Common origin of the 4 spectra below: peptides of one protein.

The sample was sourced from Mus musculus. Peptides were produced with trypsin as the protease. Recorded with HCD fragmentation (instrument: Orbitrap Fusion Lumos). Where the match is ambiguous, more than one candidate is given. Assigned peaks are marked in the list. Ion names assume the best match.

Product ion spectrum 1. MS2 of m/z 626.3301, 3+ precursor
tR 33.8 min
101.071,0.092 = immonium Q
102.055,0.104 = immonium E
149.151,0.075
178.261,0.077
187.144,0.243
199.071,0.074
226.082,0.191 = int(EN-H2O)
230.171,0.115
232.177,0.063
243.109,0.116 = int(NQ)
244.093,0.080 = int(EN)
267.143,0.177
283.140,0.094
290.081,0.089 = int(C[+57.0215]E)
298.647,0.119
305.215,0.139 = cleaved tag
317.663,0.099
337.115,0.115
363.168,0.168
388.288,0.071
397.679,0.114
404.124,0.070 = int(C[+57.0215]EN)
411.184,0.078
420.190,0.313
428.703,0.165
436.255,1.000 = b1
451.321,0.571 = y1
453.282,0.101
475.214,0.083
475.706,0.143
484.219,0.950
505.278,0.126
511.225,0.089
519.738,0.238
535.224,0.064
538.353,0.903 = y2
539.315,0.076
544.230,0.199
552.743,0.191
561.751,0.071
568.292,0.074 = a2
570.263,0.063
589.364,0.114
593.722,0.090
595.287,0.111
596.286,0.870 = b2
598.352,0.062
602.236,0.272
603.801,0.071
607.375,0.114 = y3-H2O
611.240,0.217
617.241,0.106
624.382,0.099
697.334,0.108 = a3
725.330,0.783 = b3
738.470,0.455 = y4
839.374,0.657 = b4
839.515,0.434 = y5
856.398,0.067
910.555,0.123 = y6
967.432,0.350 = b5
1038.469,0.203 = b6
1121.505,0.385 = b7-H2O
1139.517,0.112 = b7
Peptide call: [+304.2071]-MC[+57.0215]ENQATISSK[+304.2071] [confident, 99%]

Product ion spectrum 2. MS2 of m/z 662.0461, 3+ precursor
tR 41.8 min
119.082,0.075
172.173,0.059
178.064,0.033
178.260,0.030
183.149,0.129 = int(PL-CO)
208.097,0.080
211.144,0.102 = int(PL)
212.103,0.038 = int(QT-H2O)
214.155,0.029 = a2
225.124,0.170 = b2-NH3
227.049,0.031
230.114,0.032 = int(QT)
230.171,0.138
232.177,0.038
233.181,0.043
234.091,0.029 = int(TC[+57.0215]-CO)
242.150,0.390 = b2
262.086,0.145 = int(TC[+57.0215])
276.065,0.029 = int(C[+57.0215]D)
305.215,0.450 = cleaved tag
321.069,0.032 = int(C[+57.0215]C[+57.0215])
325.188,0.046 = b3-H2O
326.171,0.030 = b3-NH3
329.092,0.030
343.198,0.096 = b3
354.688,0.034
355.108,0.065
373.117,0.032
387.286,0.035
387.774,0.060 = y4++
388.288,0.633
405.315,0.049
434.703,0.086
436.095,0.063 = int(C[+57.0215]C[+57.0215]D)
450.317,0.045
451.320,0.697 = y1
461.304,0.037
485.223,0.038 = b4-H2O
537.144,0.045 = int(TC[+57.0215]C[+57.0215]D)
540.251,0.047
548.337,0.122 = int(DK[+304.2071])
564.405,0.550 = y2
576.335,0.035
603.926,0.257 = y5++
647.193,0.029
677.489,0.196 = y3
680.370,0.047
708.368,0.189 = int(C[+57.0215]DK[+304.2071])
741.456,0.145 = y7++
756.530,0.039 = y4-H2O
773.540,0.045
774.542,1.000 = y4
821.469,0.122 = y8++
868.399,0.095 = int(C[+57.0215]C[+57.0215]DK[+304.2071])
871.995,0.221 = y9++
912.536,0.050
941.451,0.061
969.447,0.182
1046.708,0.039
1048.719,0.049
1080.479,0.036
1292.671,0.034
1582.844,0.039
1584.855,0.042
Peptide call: LQTC[+57.0215]C[+57.0215]DK[+304.2071]PLLK[+304.2071] [confident, 99%]

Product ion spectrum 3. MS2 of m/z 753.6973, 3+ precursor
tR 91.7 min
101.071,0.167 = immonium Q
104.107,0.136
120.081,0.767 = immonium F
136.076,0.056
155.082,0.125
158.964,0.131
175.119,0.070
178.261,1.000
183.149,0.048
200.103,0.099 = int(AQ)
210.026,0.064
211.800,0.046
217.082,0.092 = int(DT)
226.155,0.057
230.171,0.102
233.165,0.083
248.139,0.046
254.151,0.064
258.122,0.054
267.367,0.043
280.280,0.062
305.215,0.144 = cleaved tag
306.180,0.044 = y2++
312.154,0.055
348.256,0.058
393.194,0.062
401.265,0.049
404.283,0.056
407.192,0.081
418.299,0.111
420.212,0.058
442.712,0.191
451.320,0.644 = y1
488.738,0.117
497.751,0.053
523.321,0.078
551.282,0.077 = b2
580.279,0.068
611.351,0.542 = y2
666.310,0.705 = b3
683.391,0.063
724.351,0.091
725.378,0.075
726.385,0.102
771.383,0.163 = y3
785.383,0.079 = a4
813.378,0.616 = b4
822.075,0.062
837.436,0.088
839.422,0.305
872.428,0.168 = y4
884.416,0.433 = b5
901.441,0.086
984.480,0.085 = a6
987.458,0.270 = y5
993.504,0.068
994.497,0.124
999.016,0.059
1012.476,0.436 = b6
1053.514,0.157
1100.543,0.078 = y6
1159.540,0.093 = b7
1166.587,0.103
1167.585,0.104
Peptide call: [+304.2071]-MDDFAQFLDTC[+57.0215]C[+57.0215]K[+304.2071] [confident, 99%]

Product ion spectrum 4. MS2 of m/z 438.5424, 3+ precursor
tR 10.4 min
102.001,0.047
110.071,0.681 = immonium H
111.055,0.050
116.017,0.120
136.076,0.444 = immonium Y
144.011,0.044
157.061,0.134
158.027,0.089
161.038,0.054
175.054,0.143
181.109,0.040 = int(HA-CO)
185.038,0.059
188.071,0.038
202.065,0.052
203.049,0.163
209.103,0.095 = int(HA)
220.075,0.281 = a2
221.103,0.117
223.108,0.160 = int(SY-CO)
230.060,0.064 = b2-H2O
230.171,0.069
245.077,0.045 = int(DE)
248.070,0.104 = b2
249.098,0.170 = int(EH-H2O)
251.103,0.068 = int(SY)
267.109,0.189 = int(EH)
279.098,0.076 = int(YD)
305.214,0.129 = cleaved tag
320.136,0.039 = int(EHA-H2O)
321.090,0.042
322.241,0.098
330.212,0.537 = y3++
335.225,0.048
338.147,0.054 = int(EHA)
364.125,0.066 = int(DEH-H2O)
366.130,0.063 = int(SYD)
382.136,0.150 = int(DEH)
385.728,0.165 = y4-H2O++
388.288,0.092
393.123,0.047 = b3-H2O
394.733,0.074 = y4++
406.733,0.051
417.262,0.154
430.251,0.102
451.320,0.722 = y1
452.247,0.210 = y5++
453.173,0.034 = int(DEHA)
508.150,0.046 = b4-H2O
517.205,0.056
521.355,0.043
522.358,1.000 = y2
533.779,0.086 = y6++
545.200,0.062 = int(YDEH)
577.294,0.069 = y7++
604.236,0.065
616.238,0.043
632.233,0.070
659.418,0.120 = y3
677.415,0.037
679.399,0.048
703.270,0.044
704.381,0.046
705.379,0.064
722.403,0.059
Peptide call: C[+57.0215]SYDEHAK[+304.2071] [confident, 99%]

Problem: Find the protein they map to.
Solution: Albumin (Alb, P07724).

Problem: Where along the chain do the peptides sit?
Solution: CSYDEHAK (58-65), MCENQATISSK (288-298), LQTCCDKPLLK (299-309), MDDFAQFLDTCCK (572-584).

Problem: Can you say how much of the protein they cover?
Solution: 7% coverage, from 43 of 608 residues.